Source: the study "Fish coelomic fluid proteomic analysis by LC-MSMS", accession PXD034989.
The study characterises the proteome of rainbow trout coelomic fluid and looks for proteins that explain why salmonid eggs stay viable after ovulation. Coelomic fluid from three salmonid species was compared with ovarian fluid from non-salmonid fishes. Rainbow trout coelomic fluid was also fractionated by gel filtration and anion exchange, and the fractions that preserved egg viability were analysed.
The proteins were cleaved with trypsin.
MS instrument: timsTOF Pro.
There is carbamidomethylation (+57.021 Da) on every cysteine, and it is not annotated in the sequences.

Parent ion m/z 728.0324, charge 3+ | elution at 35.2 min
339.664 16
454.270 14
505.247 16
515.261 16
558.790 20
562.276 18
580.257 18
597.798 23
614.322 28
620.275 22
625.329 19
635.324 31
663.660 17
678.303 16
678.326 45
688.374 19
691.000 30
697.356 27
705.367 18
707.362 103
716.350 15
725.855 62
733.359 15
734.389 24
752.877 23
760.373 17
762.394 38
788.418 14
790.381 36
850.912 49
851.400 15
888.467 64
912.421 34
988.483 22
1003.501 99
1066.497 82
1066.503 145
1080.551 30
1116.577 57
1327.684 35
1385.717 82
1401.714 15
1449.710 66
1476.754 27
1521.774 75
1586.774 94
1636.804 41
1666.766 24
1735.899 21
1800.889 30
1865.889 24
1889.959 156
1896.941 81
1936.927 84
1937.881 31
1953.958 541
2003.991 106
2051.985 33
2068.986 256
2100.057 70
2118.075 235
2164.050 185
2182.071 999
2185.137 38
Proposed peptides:
1. IDGPVNHGPTKPGSFVM[+15.9949]DAAR (confidence 0.99)
Matched intensity: 61%; Cleavages seen: 13 of 20; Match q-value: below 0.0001; Order not shown by the fragments: P4-V5, P9-T10, P12-G13, S14-F15, V16-D18, A20-R21
Fragment assignments:
339.664  y6++
505.247  int(PVNHG)
558.790  b11++
597.798  y11++
614.322  y6-CH4SO
678.326  y6
705.367  a7
733.359  b7
752.877  b15++
790.381  b8
850.912  y16++
912.421  y8
988.483  b10
1066.497  y10
1116.577  b11
1385.717  y14-CH4SO
1449.710  y14
1586.774  y15
1865.889  b18
1889.959  y19-CH4SO
1896.941  y18
1936.927  b19
1953.958  y19
2068.986  y20
2182.071  precursor